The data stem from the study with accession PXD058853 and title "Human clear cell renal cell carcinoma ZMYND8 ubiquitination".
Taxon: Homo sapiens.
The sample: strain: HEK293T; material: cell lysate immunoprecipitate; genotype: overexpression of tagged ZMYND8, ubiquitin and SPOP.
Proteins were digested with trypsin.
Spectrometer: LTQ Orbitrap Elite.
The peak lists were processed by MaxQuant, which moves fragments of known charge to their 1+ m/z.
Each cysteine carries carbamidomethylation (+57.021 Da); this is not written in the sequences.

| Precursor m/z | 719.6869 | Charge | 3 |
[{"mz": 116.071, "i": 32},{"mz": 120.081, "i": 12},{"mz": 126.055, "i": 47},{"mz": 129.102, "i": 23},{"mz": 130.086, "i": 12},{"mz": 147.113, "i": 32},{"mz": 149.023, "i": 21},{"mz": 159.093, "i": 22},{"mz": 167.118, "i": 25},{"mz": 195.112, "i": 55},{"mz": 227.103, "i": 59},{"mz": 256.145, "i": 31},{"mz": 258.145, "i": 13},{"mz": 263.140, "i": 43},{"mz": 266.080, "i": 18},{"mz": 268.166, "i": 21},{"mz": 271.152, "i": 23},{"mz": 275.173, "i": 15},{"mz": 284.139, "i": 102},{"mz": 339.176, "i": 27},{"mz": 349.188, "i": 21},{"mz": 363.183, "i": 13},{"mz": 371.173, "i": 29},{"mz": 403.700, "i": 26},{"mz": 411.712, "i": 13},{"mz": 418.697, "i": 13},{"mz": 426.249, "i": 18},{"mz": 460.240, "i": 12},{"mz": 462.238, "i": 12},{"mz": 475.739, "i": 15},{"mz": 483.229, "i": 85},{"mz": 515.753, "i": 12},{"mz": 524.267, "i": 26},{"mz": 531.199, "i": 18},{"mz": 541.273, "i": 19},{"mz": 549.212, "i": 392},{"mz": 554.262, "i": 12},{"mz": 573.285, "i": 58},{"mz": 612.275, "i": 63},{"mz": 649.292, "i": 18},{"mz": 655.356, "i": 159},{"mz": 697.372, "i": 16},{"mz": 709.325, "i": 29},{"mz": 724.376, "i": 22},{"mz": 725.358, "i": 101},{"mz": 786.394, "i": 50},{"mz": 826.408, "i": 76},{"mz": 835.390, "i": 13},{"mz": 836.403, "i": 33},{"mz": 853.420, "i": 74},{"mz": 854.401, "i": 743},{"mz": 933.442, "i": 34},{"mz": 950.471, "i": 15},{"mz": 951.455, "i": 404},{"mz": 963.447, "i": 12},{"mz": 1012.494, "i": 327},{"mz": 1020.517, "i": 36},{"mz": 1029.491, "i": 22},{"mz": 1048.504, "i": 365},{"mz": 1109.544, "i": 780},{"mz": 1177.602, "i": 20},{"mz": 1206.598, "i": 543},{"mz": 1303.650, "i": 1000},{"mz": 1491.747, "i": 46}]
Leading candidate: GGRPN[Deamidated]EIEPPPPEMPPWQK
Estimated probability: 98%
Modifications: deamidation on N5
Formula: C97H145N25O29S
Precursor error: +1.3 ppm
Cleavages seen: 12 of 18
Observed mass: 2156.039 Da
Order taken from the database: G1-R3, P4-N5, P12-E13, P15-W17
Fragment ions:
y1	147.113
y2	275.173
y5	655.356
y6	786.394
y8	1012.494
y9	1109.544
y10	1206.598
y11	1303.650
b3	271.152
b5	483.229
b6	612.275
b7	725.358
b7^2	363.183
b8	854.401
b9	951.455
b10	1048.504
b11^2	573.285
y1-18	129.102
y1-17	130.086
y2-17	258.145
y4-17	541.273
b8-18^2	418.697
b9-18	933.442
b10-18^2	515.753
a8	826.408
a10	1020.517
int. PP-28	167.118
int. PP	195.112
int. EP	227.103
int. PW-28	256.145
int. PW	284.139
Imm-W	159.093